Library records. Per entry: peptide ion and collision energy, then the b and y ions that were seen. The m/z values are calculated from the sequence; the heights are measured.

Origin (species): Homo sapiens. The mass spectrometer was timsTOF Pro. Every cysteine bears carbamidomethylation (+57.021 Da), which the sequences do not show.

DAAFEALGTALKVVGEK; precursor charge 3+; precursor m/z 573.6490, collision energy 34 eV
258.1085 72 b3+
333.1768 48 y3+
422.2686 81 y8++
432.2453 40 y4+
501.3031 95 y10++
531.3137 46 y5+
557.8452 9 y11++
593.3637 77 y12++
657.8850 26 y13++
659.4086 70 y6+
731.4192 70 y14++
766.9377 90 y15++
772.4927 67 y7+
843.5298 69 y8+
944.5775 50 y9+
1001.5990 100 y10+
1185.7201 50 y12+

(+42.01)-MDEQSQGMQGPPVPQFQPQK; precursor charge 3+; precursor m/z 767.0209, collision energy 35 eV
289.0853 41 b2+
372.2242 7 y3+
436.7349 76 y7++
546.1865 54 b4+
583.3218 80 y10++
611.8326 7 y11++
647.3511 46 y5+
675.8619 99 y12++
775.4097 21 y6+
818.2985 100 b7+
872.4625 31 y7+
971.5309 38 y8+
1005.9887 76 y18++
1063.5022 98 y19++
1068.5836 59 y9+
1134.4191 30 b10+
1165.6365 51 y10+
1222.6578 51 y11+

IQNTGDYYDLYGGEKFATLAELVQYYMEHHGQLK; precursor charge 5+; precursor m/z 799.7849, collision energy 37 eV
629.2889 85 b6+
717.3351 66 y11++
719.3947 38 y6+
766.8694 64 y12++
823.4114 63 y13++
923.4512 100 y15++
1433.6631 39 y11+

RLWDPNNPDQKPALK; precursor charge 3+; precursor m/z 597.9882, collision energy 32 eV
428.2867 51 y4+
448.7636 89 y8++
556.3817 65 y5+
571.2987 89 b4+
611.3329 78 y11++
618.7914 100 b10++
668.3515 47 b5+
684.4403 66 y6+
782.3944 93 b6+
896.4373 67 b7+
896.5200 58 y8+

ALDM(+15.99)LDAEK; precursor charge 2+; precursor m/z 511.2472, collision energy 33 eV
347.1925 96 y3+
462.2195 74 y4+
575.3035 100 y5+
722.3389 55 y6+
746.3389 78 b7+
837.3658 75 y7+

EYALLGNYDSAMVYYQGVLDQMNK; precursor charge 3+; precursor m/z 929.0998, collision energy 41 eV
293.1132 81 b2+
364.1503 100 b3+
392.1962 72 y3+
477.2344 10 b4+
520.2548 80 y4+
590.3184 71 b5+
635.2817 62 y5+
679.8241 70 y11++
748.3658 44 y6+
847.4342 45 y7+
904.4557 8 y8+
924.4462 55 b8+
1032.5143 55 y9+
1195.5776 17 y10+
1197.5422 44 b11+
1328.5828 39 b12+

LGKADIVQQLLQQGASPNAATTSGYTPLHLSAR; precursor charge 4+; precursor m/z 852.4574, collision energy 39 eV
333.1881 79 y3+
397.2376 52 y7++
446.2722 75 y4+
583.3311 57 y5+
598.3559 78 b6+
697.4243 59 b7+
702.3675 64 y13++
746.9277 100 b14++
782.4463 75 b15++
793.4679 50 y7+
825.4829 68 b8+
830.4261 55 y16++
878.9525 51 y17++
894.5156 52 y8+
922.4685 54 y18++
953.5414 53 b9+
986.4978 84 y20++
1050.5271 69 y21++
1066.6255 31 b10+
1114.5564 64 y22++
1179.7096 60 b11+
1201.6324 37 y11+

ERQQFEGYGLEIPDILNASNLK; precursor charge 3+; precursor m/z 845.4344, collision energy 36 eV
436.7636 35 y8++
461.2718 9 y4+
519.7356 30 b8++
542.2681 30 b4+
542.8035 100 y10++
548.2463 25 b9++
599.3455 49 y11++
604.7884 86 b10++
646.3519 26 y6+
669.3097 51 b11++
689.3365 38 b5+
725.8517 47 b12++
759.4359 40 y7+
818.3792 14 b6+
875.4006 31 b7+
888.4336 52 b15++
944.9756 41 b16++
987.5469 23 y9+
1038.4640 16 b8+
1084.5997 35 y10+
1095.4854 41 b9+
1197.6837 5 y11+
1208.5695 10 b10+
1326.7263 29 y12+
1337.6121 32 b11+

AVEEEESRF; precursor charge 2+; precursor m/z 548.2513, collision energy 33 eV
300.1554 86 b3+
409.2194 66 y3+
538.2620 62 y4+
667.3046 96 y5+
796.3472 71 y6+
925.3898 97 y7+
930.4163 39 b8+
1024.4581 100 y8+

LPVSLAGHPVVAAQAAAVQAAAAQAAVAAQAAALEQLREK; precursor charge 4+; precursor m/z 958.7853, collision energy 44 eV
606.8586 39 b13++
670.8879 28 b14++
706.4064 73 b15++
741.9250 81 b16++
749.4229 84 y14++
777.4435 65 b17++
784.9414 88 y15++
820.4600 84 y16++
955.5264 52 y19++
991.0449 100 y20++
1026.5635 44 y21++
1057.6000 31 y9+
1090.5928 58 y22++

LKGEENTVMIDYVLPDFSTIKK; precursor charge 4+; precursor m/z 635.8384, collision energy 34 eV
671.3359 29 b6+
723.4399 67 y6+
772.3835 50 b7+
871.4520 63 b8+
935.5197 100 y8+
1048.6038 19 y9+

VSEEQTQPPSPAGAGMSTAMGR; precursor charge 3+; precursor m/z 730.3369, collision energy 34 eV
434.2180 51 y4+
445.1929 56 b4+
535.2657 44 y5+
553.7577 53 y12++
622.2977 31 y6+
694.3265 100 y15++
753.3382 9 y7+
802.3577 58 b7+
810.3597 60 y8+
881.3968 44 y9+
938.4183 24 y10+
1009.4554 16 y11+
1083.4952 67 b10+
1106.5082 20 y12+
1387.6456 15 y15+